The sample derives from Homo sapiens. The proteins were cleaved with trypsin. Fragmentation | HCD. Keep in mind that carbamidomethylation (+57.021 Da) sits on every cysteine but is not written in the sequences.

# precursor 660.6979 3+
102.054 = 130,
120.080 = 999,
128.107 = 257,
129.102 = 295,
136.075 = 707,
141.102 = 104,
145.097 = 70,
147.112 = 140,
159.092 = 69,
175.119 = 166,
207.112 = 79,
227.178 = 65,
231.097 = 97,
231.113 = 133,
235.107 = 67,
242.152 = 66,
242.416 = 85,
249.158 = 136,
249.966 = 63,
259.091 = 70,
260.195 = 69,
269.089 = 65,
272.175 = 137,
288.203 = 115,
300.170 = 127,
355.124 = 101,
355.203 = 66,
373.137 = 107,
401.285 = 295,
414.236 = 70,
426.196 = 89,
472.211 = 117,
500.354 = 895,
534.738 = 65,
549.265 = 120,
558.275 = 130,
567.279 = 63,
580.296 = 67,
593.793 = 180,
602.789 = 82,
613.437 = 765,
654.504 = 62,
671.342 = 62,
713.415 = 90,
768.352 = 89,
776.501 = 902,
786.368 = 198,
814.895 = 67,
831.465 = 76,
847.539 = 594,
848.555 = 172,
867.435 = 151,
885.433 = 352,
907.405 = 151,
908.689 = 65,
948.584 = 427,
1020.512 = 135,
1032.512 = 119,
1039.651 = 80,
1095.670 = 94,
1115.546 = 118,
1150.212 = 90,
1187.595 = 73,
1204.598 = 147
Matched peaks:
| m/z | ion |
|---|---|
| 175.119 | y1 +R |
| 288.203 | y2 +L |
| 401.285 | y3 +L |
| 500.354 | y4 +V |
| 613.437 | y5 +I |
| 776.501 | y6 +Y |
| 847.539 | y7 +A |
| 948.584 | y8 +T |
| 1095.670 | y9 +F |
| 259.091 | b2 +EE |
| 373.137 | b3 +N |
| 472.211 | b4 +V |
| 671.342 | b6 +KA |
| 786.368 | b7 +D |
| 885.433 | b8 +V |
| 1032.512 | b9 +F |
| 567.279 | b10++ +T |
| 1204.598 | b11 +A |
| 602.789 | b11++ |
| 355.124 | b3-H2O |
| 768.352 | b7-H2O |
| 867.435 | b8-H2O |
| 1115.546 | b10-H2O |
| 558.275 | b10-H2O++ |
| 593.793 | b11-H2O++ |
| 102.054 | a1 |
| 231.097 | a2 |
| 207.112 | int. AY-CO |
| 235.107 | int. AY |
| 414.236 | int. VKAD |
| 120.080 | imm(F) |
| 136.075 | imm(Y) |
Top candidate: EENVKADVFTAYIVLLR (confidence 99%)
PTMs: none; Molecular formula: C91H146N22O27; Error: -0.5 ppm; Matched intensity: 72%; Source protein: Cullin-associated NEDD8-dissociated protein 2 (CAND2, O75155); Location: 389-405; Organism: Homo sapiens; Precursor neutral mass: 1979.072 Da; Residues whose order the peaks leave open: K5-A6